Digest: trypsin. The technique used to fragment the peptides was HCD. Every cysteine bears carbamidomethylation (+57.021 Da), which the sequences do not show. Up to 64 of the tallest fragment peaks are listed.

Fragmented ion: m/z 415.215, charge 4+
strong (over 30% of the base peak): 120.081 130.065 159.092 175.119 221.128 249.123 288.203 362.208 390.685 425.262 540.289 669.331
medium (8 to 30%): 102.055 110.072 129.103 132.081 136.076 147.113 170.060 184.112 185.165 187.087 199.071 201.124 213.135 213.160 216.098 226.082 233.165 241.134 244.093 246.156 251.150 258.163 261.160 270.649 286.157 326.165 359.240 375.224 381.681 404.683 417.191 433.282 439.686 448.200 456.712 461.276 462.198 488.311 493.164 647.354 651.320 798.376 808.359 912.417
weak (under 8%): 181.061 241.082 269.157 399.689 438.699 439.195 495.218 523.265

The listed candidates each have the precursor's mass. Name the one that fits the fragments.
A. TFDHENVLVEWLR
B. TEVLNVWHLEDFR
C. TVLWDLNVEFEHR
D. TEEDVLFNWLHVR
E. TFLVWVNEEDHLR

Answer: E
Ion types: b and y; matched: 3 for A, 1 for B, 2 for C, 2 for D and 15 for E.

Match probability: 0.99
Peaks accounted for: 249.123 (b2); 159.092 (imm(W)); 221.128 (a2); 362.208 (b3); 425.262 (y3); 540.289 (y4); 175.119 (y1); 669.331 (y5); 390.685 (y6-H2O++); 120.081 (imm(F)); 288.203 (y2); 456.712 (y7++); 185.165 (internal-LV-CO); 461.276 (b4); 216.098 (internal-NE-CO); 448.200 (y7-NH3++); 102.055 (imm(E)); 213.135 (y3++); 912.417 (y7); 110.072 (imm(H)); 798.376 (y6); 326.165 (y5-H2O++); 251.150 (internal-HL); 244.093 (internal-NE); 261.160 (internal-FL); 647.354 (b5); 651.320 (y5-H2O); 213.160 (internal-LV); 226.082 (internal-NE-H2O); 233.165 (internal-FL-CO); 270.649 (y4++); 286.157 (internal-VW); 433.282 (a4); 523.265 (y4-NH3); 495.218 (internal-EDHL); 399.689 (y6++)